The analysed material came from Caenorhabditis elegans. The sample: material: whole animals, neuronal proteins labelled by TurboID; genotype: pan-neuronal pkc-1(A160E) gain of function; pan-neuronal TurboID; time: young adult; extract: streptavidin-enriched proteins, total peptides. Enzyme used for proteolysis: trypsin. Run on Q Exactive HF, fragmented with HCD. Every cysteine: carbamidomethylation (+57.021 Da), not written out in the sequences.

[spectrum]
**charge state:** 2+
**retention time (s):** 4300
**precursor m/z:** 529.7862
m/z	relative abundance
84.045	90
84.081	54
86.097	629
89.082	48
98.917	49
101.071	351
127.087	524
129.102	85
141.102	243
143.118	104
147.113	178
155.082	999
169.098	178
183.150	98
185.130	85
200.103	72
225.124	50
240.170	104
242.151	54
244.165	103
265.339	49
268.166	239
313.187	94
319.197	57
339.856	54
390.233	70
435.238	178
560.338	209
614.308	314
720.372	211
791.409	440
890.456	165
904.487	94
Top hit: GPIACGIAATK
Confidence: high
Cleavages seen: 7 of 10 | Protein match: Cathepsin Z-1 (cpz-1, G5EGP8) | Protein positions: 213-223 | Taxon: Caenorhabditis elegans | Precursor neutral mass: 1057.558 Da | Order taken from the database: G1-P2, G6-I7, A9-T10
Fragment annotation: 84.081 Imm-K-NH3, 86.097 Imm-L/I, 127.087 a2, 129.102 y1-H2O, 147.113 y1, 155.082 b2, 185.130 int(IA), 240.170 a3, 242.151 int(GIA), 268.166 b3, 313.187 int(GIAA), 319.197 y3, 390.233 y4, 560.338 y6, 720.372 y7, 791.409 y8, 904.487 y9